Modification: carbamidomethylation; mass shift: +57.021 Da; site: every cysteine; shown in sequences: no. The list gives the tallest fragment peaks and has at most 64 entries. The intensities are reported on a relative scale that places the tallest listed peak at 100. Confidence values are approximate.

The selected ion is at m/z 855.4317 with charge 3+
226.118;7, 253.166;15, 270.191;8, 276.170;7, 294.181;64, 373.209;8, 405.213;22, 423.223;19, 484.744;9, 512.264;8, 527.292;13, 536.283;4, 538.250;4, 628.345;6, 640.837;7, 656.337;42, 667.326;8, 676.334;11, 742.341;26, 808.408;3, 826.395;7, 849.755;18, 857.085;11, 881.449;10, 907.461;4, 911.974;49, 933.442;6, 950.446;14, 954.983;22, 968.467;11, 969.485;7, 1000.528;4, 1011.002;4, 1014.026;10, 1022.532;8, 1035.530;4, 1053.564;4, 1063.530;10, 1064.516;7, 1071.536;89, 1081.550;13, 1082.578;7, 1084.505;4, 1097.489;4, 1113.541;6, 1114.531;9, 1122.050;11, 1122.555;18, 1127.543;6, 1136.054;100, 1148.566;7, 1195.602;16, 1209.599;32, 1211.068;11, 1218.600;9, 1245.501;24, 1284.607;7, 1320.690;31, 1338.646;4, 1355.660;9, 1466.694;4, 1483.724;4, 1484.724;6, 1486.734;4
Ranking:
1) LRQEEPQSLQAAVRTDGFDEFK, probability 0.99
Molecular formula: C111H174N32O38; Matched intensity: 68%; Cleavages seen: 13 of 21; Protein match: Protein PML (PML, P29590); Residues: 359-380; Stretches of unproven order: L1-R2, Q3-E4, P6-Q7, A12-V13, R14-D16, G17-F18, F21-K22
Assigned peaks:
226.118: int PQ
253.166: b2-NH3
270.191: b2
276.170: y2-H2O
294.181: y2
405.213: y3-H2O
423.223: y3
484.744: b8++
527.292: b4
538.250: y4
628.345: a5
640.837: b11++
656.337: b5
742.341: y6
849.755: precursor-NH3+++
881.449: b7
911.974: b16++
954.983: y17++
968.467: b8
1011.002: y18-NH3++
1014.026: b18++
1053.564: a9
1071.536: b19++
1081.550: b9
1097.489: y9-NH3
1114.531: y9
1127.543: b20-NH3++
1136.054: b20++
1284.607: y11
1338.646: y12-NH3
1355.660: y12
1466.694: y13-NH3
1483.724: y13
1484.724: y13 13C

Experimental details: This one is from Homo sapiens. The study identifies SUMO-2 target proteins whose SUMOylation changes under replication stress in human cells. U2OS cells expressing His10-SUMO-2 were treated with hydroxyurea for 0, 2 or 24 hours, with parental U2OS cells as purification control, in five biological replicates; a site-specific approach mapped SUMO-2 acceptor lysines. Enzyme: trypsin. Fragmentation method: HCD.